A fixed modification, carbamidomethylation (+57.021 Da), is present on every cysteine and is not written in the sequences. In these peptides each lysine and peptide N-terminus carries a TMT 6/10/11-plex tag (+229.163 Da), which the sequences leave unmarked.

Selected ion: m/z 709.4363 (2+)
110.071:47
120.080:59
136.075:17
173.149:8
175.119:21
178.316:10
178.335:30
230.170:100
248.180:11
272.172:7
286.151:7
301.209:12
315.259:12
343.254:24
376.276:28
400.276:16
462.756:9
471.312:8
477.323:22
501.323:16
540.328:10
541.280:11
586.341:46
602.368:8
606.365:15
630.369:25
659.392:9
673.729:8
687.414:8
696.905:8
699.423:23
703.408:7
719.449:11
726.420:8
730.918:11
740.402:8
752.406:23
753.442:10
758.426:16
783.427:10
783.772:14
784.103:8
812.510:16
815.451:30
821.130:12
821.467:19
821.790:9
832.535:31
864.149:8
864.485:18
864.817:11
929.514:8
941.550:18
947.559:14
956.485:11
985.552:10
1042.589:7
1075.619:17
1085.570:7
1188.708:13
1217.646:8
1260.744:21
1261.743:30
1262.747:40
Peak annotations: tag ion 230.170, a1 315.259, b1 343.254, y1 376.276, b2 471.312, y2 477.323, b3 586.341, y3 606.365, b4 699.423, y4 719.449, b5 812.510, y5 832.535, b6 941.550, y6 947.559, b7 1042.589, y7 1075.619
Top hit: LQDLLETK
Assignment confidence: secure
Modifications: only the fixed ones
Theoretical neutral mass: 1416.8594 Da
Error: -0.9 ppm
Bonds covered: 7 of 7
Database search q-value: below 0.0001
From protein: Protein CIP2A (CIP2A, Q8TCG1)
Measured neutral mass: 1416.858 Da
Likely also present: AVTEQGHELSNEERNLLSVAYKNVVGAR/5 at m/z 709.19, with y1 175.119, b2 400.276, b3 501.323, b4 630.369, b5 758.426, b6 815.451

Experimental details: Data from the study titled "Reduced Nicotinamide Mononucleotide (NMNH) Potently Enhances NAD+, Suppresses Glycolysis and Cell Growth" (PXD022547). Sample source (organism): Homo sapiens. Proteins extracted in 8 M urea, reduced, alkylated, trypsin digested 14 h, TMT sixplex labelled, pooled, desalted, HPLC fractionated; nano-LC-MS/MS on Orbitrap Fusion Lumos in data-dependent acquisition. Sample conditions: material: cultured cells. The peptides result from digestion with trypsin. Fragmentation was carried out by HCD, with Orbitrap Fusion Lumos as the instrument.